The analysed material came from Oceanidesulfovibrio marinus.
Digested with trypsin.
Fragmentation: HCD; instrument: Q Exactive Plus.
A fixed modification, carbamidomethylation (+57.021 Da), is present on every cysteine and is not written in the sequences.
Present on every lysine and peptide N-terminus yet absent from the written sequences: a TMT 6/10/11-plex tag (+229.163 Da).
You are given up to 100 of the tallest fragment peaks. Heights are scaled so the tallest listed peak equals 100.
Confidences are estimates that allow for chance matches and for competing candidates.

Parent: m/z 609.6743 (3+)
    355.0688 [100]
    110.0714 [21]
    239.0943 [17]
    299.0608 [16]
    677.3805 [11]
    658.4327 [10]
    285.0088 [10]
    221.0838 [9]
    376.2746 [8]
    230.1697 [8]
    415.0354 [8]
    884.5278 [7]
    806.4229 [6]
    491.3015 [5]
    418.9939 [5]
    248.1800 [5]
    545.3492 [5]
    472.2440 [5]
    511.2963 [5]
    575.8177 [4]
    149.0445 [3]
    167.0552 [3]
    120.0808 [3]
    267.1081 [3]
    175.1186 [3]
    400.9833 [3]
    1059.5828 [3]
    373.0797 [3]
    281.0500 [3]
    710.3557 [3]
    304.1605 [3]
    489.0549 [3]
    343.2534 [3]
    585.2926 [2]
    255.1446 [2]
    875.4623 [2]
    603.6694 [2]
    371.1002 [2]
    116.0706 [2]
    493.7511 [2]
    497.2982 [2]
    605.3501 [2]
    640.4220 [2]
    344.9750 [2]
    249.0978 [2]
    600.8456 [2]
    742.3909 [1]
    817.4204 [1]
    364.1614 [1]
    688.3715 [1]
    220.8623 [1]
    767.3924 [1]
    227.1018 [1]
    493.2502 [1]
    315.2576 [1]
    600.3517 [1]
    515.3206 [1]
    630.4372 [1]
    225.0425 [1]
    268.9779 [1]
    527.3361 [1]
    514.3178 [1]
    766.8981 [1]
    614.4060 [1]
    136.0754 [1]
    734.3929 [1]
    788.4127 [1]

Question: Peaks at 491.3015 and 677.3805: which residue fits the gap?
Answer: Measured gap 186.0790 versus residue mass 186.0793: a match to tryptophan (W).

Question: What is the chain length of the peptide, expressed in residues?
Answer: The peptide has 11 residues.

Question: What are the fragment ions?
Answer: 110.0714 is imm H | 677.3805 is y3+ | 658.4327 is b4+ | 376.2746 is y1+ | 230.1697 is intact tag | 884.5278 is b6+ | 806.4229 is y4+ | 491.3015 is y2+ | 545.3492 is b3+ | 472.2440 is y5++ | 511.2963 is b7++ | 575.8177 is b8++ | 343.2534 is b1+ | 585.2926 is y7++ | 603.6694 is precursor-H2O+++ | 640.4220 is b4-H2O+ | 364.1614 is internal PEH | 315.2576 is a1+ | 630.4372 is a4+ | 527.3361 is b3-H2O+ | 788.4127 is y4-H2O+

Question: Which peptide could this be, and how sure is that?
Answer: LTTIPEHEWDK (99%)

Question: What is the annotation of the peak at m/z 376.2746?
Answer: The peak at m/z 376.2746 is assigned to y1+, which represents the last residue (K), charge 1+.